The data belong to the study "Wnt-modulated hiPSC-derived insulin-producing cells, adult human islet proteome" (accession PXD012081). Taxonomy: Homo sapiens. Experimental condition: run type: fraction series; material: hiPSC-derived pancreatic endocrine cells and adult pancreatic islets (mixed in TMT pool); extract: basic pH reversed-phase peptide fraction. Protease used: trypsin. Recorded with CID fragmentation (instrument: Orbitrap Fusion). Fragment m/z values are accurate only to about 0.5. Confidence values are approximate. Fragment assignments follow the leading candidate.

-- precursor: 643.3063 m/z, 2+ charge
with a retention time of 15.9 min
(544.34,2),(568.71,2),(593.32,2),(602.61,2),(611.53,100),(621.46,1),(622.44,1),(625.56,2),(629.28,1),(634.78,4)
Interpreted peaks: none made
Possible sequences: {"(+229.16)-FSEM(+15.99)QNER": "60%"}
Measured neutral mass: 1284.598 Da